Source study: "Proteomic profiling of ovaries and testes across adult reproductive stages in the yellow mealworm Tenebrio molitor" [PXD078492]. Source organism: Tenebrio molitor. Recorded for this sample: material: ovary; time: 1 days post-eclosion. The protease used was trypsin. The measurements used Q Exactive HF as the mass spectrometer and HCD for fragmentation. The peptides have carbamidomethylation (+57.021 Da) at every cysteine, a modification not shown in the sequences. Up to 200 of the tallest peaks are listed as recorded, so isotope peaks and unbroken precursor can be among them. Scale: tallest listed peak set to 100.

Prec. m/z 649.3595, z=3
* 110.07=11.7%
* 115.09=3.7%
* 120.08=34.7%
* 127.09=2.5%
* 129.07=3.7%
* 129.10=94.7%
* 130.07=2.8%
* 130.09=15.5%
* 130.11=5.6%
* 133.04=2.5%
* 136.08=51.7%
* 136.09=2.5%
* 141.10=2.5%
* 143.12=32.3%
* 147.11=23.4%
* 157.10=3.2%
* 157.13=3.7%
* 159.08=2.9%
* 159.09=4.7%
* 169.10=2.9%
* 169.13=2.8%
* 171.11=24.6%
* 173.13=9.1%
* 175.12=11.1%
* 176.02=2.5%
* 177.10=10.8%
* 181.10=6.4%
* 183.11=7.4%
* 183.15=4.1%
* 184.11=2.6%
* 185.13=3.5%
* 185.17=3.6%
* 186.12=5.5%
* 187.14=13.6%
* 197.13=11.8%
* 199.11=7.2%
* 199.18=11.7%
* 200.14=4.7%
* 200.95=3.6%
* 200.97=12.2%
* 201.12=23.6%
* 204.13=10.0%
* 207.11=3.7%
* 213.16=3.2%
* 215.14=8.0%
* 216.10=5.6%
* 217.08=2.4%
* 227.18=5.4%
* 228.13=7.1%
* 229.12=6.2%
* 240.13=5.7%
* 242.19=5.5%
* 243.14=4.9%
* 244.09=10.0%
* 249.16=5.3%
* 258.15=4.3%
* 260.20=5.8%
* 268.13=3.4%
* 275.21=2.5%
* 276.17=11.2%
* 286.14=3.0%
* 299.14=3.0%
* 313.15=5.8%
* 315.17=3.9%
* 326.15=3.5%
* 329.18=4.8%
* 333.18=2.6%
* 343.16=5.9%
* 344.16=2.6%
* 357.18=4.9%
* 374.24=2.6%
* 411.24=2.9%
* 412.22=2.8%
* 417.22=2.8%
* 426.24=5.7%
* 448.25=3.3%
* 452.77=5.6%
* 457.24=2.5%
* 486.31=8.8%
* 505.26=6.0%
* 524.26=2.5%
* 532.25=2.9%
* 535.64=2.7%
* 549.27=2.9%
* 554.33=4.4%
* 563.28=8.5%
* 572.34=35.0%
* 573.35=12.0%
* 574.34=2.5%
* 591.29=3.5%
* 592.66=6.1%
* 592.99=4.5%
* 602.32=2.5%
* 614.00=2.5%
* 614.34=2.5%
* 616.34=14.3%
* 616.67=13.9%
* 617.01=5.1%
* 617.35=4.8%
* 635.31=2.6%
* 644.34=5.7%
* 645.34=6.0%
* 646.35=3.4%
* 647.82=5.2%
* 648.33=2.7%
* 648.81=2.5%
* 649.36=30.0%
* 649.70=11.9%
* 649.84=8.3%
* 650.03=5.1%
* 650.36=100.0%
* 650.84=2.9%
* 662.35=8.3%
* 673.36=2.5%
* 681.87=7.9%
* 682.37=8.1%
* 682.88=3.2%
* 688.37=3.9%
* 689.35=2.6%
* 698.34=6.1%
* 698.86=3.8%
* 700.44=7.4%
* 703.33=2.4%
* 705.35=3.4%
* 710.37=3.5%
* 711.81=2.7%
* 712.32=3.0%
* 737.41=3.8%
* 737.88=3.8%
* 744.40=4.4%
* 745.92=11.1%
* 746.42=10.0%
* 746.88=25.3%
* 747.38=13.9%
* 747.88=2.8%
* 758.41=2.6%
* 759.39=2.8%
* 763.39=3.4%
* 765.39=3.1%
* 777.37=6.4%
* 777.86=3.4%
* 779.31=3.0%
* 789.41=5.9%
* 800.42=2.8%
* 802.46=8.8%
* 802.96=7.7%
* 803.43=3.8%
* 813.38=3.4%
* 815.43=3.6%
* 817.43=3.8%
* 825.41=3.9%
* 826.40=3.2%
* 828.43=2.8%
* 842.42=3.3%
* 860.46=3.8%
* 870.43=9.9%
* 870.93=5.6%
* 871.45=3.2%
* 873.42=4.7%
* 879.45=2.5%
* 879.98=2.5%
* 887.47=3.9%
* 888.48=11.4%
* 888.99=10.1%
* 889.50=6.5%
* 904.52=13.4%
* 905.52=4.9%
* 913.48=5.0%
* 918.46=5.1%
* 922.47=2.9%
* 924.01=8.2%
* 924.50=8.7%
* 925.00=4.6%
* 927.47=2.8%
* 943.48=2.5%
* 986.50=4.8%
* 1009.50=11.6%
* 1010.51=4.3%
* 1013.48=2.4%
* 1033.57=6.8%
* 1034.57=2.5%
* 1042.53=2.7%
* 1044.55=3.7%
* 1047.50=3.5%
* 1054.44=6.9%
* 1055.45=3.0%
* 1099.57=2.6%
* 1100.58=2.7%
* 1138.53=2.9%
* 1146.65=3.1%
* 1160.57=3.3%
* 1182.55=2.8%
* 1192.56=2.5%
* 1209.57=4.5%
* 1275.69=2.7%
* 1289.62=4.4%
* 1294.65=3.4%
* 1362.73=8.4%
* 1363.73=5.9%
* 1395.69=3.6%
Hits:
- VAGDLKSELEGFKPTNLK (0.99)
Modifications: none
Elemental formula: C87H144N22O28
Calculated monoisotopic mass: 1945.0520 Da
Share of listed intensity explained: 43%
Bonds covered: 16 of 17
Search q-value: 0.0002
Protein: RanBP2-type domain-containing protein (GEV33_013124, A0A8J6H7W6)
Protein positions: 376-393
Peaks accounted for:
147.11  y1
260.20  y2
374.24  y3
572.34  y5
700.44  y6
904.52  y8
452.77  y8^2
1033.57  y9
1146.65  y10
1275.69  y11
1362.73  y12
681.87  y12^2
745.92  y13^2
802.46  y14^2
888.48  y16^2
592.66  y16^3
924.01  y17^2
616.34  y17^3
171.11  b2
228.13  b3
343.16  b4
800.42  b8
1042.53  b10
1099.57  b11
129.10  y1-H2O
130.09  y1-NH3
242.19  y2-H2O
554.33  y5-H2O
673.36  y12-NH3^2
737.41  y13-NH3^2
879.98  y16-NH3^2
448.25  b9-H2O^2
143.12  a2
200.14  a3
315.17  a4
649.36  prec^3
244.09  internal-AGD
286.14  internal-GDL
313.15  internal-PTN
329.18  internal-TNL
357.18  internal-AGDL
426.24  internal-PTNL
120.08  imm(F)
130.11  y1-H2O M+1
573.35  y5 M+1
592.99  y16^3 M+1
616.67  y17^3 M+1
617.01  y17^3 M+2
617.35  y17^3 M+3
649.70  prec^3 M+1
650.03  prec^3 M+2
682.37  y12^2 M+1
746.42  y13^2 M+1
802.96  y14^2 M+1
888.99  y16^2 M+1
905.52  y8 M+1
924.50  y17^2 M+1
925.00  y17^2 M+2
1034.57  y9 M+1
1100.58  b11 M+1
1363.73  y12 M+1